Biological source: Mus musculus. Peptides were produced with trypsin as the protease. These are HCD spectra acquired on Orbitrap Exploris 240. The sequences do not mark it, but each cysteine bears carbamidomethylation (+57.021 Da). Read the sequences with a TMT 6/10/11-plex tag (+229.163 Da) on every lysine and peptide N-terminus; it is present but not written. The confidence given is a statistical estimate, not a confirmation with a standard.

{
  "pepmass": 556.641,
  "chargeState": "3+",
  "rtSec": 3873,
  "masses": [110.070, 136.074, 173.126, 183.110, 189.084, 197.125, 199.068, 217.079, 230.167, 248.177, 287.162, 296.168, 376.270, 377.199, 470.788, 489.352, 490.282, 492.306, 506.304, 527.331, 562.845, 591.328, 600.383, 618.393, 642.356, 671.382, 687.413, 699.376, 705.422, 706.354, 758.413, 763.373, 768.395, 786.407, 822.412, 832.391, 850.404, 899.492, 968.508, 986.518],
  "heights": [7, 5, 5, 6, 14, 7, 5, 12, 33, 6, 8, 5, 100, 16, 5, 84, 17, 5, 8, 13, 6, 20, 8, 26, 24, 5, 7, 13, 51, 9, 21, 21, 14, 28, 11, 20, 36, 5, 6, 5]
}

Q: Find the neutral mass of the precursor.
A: In daltons, 1666.901, from (m/z − 1.00728) × 3.

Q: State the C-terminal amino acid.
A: Lysine, symbol K.

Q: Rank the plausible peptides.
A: {"M(+15.99)LTN(+0.98)GSLSEIK": "firm, 99%"}

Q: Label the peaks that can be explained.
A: y1 376.270; y2 489.352; y4 705.422; b6 850.404; cleaved tag 230.167; b6-CH4SO 786.407; y3 618.393; b4-CH4SO 642.356; b5 763.373; b6-H2O 832.391; b3 591.328; b2 490.282; b1 377.199; internal TN(+0.98)-CO 189.084; b5-CH4SO 699.376; b3-CH4SO 527.331; internal TN(+0.98) 217.079; a6 822.412; b4 706.354; y3-H2O 600.383; y4-H2O 687.413; b7-CH4SO 899.492; b8-CH4SO 986.518; internal TN(+0.98)-H2O 199.068

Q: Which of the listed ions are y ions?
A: y1, y2, y3 and y4.

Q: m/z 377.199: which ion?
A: The annotation at m/z 377.199 is b1, which stands for the first residue (M), charge 1+.